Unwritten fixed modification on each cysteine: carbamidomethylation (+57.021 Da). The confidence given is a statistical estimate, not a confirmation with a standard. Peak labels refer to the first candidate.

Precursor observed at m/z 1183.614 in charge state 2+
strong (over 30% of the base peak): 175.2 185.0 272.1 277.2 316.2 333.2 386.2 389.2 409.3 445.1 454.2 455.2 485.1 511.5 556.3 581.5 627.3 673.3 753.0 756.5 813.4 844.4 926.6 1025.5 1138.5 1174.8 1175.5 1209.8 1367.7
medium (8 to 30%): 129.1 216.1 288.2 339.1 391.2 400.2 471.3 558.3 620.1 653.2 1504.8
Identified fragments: 175.2: y1, 272.1: y2, 386.2: y3, 556.3: y5, 627.3: y6, 756.5: y7, 813.4: y8, 926.6: y9, 1025.5: y10, 1138.5: y11, 1209.8: y12, 1367.7: y14, 1504.8: y15, 753.0: y15++, 333.2: b3, 316.2: b3-NH3, 445.1: b4-NH3, 558.3: b5-NH3, 673.3: b6-NH3, 844.4: b8-H2O, 1174.8: precursor-H2O++
Leading candidate: QGFELDATHGTAIVLGEAGINPR - 0.99
Molecular formula: C103H164N30O34; Monoisotopic mass: 2365.2026 Da; Matched intensity: 61%; Backbone bonds with an ion: 14 of 22; Observed mass: 2365.213 Da

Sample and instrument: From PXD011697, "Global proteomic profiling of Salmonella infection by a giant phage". Sample source (organism): Salmonella phage SPN3US. The protease here was trypsin. Instrument = Orbitrap Fusion Lumos. Fragments were measured at unit resolution, so match them within 0.5 m/z.